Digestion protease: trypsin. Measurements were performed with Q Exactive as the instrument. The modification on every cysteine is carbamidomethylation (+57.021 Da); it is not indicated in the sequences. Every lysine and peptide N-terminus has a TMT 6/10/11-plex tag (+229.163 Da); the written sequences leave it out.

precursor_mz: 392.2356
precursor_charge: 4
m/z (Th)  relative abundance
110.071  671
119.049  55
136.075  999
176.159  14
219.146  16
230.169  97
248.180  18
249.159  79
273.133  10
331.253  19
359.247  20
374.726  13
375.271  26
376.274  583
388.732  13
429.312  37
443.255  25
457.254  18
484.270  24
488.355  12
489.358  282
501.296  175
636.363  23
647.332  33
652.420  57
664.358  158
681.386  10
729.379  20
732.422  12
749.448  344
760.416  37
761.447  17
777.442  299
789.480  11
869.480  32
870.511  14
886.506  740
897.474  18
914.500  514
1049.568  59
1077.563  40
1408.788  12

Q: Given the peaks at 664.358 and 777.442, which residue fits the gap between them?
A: The step is 113.084; leucine or isoleucine (L/I) has residue mass 113.084 and matches it.

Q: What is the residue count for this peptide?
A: 8 amino acid residues.

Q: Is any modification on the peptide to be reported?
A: No, there is none to report.

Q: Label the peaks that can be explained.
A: 376.274 y1, 489.358 y2, 652.420 y3, 789.480 y4, 501.296 b2, 664.358 b3, 777.442 b4, 914.500 b5, 1077.563 b6, 359.247 y1-NH3, 484.270 b2-NH3, 647.332 b3-NH3, 760.416 b4-NH3, 897.474 b5-NH3, 636.363 a3, 749.448 a4, 886.506 a5, 1049.568 a6, 110.071 immonium H, 136.075 immonium Y, 230.169 whole tag

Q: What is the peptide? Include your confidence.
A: RDYLHYIK
ID confidence: 0.99
Next best: n/a

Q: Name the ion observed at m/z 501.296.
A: The ion at m/z 501.296 is b2, corresponding to the first 2 residues (RD), charge 1+.